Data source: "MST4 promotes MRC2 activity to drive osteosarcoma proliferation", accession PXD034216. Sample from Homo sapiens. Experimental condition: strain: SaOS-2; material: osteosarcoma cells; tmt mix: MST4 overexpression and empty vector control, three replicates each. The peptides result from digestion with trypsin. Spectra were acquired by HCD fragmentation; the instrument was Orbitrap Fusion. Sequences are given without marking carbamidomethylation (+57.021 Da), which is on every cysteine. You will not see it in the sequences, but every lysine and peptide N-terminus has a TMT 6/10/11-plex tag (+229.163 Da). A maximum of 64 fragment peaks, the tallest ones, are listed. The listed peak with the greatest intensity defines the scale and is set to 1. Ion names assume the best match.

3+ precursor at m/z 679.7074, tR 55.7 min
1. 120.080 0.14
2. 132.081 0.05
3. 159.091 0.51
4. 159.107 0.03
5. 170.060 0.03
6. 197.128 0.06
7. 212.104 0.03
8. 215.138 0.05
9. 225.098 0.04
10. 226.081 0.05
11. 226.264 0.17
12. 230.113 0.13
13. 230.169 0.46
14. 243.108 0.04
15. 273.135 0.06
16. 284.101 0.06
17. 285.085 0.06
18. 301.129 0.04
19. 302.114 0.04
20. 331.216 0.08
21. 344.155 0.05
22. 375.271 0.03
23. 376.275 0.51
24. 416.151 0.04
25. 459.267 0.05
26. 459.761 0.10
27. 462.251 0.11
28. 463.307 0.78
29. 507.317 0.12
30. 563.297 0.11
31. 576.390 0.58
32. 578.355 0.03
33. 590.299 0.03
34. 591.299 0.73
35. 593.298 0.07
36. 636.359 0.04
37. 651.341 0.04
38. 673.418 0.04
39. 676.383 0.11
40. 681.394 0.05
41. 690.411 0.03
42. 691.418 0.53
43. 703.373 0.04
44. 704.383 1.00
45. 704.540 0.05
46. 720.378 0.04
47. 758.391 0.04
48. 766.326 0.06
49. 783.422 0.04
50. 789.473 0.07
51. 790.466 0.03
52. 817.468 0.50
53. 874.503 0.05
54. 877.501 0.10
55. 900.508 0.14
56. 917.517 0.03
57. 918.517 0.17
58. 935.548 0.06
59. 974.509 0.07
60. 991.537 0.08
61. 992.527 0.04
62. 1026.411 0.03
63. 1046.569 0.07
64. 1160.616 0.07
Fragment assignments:
mz,ion
376.275,y1+ +K
463.307,y2+ +S
576.390,y3+ +L
691.418,y4+ +D
877.501,y5+ +W
991.537,y6+ +N
331.216,b1+ +T
591.299,b3+ +ME
704.383,b4+ +L
817.468,b5+ +L
918.517,b6+ +T
1046.569,b7+ +Q
1160.616,b8+ +N
974.509,y6-NH3+
900.508,b6-H2O+
676.383,a4+
789.473,a5+
197.128,internal-LT-H2O
212.104,internal-TQ-H2O
215.138,internal-LT
230.113,internal-TQ
243.108,internal-QN
273.135,internal-NW-CO
301.129,internal-NW
302.114,internal-WD
344.155,internal-TQN
159.091,Imm-W
230.169,tag ion
Peptide call: TMELLTQNWDLSK, 0.99
Monoisotopic mass: 2036.1018 Da; Intensity explained: 78%; Cleavages seen: 11 of 12; Source protein: Abnormal spindle-like microcephaly-associated protein (ASPM, Q8IZT6); Order taken from the database: M2-E3